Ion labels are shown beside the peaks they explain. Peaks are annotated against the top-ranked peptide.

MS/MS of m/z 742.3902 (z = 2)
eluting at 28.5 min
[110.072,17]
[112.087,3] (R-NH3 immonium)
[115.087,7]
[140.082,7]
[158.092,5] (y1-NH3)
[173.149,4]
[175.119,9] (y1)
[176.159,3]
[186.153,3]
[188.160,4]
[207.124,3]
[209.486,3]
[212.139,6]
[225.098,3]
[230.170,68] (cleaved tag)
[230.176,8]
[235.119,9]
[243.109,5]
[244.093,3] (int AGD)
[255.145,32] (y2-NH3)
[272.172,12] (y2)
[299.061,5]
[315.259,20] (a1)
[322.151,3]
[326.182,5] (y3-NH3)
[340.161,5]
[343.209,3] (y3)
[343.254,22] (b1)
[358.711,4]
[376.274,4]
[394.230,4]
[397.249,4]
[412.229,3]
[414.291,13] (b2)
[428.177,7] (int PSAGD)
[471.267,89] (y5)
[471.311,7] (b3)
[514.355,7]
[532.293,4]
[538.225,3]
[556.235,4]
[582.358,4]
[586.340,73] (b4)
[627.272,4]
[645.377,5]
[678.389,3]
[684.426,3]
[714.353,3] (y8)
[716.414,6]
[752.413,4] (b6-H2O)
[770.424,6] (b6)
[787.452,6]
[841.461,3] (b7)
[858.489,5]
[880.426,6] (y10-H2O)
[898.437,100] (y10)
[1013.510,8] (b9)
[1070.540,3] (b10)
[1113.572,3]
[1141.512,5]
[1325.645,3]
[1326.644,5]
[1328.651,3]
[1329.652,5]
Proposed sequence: (tmt)-LAGDPSAGDGAAPR (99%)
Modifications: a TMT 6/10/11-plex tag on the N-terminus
Formula: C59[13C]4H103N18[15N]O22
Error: +1.9 ppm
Share of listed intensity explained: 73%
Cleavages seen: 11 of 13
Protein: Chronophin (PDXP, Q96GD0)
Position in protein: 129-142
Taxon: Homo sapiens
Order taken from the database: P5-S6, G8-D9

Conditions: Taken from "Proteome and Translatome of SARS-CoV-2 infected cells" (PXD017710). Source species: Homo sapiens. Conditions of this sample: run type: fraction series; material: cells; fraction: 2. Proteins were cut into peptides with trypsin. Precursors were fragmented using HCD; instrument: Q Exactive HF.